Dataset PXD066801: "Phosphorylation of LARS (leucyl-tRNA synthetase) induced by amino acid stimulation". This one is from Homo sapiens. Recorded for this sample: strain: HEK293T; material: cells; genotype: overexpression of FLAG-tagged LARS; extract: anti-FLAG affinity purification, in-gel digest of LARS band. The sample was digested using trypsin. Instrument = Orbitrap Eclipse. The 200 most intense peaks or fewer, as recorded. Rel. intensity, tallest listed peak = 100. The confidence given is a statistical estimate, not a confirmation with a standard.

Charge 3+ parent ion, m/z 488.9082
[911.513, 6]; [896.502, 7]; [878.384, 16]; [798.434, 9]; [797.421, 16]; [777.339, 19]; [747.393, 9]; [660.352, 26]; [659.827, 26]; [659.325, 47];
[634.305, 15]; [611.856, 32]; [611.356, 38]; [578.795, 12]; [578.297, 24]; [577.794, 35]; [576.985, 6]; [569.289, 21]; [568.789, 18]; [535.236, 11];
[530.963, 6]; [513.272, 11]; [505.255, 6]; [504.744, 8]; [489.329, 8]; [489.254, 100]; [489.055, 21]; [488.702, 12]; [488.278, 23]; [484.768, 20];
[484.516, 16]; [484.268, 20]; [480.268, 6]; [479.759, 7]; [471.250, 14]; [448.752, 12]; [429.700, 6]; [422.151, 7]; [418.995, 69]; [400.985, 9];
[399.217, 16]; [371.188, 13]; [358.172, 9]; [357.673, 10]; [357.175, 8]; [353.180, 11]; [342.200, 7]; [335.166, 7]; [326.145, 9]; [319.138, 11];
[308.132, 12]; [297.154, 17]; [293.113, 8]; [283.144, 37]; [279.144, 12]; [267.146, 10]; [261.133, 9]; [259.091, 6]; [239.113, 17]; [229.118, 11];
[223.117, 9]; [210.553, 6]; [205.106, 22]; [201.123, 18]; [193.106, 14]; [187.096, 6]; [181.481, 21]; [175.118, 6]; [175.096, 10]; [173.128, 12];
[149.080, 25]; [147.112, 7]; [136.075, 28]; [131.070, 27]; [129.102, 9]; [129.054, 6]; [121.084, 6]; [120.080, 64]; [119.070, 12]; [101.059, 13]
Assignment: FYEEVHDLERK
Assignment confidence: 99%
Modified residues: none; Chemical formula: C66H97N17O21; Calculated mass: 1463.7045 Da; Mass error: -1.2 ppm; Share of listed intensity explained: 30%; Bonds covered: 6 of 10; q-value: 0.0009; Measured neutral mass: 1463.703 Da
Peak assignments: 120.08 imm(F); 121.08 imm(F) isotope; 129.10 y1-H2O; 136.08 imm(Y); 147.11 y1; 283.14 a2; 399.22 y6²⁺; 448.75 y7²⁺; 513.27 y8²⁺; 568.79 y9-H2O²⁺; 569.29 y9-H2O²⁺ isotope; 577.79 y9²⁺; 578.30 y9²⁺ isotope; 578.80 y9²⁺ 2nd isotope; 659.33 y10²⁺; 659.83 y10²⁺ isotope; 797.42 y6; 896.50 y7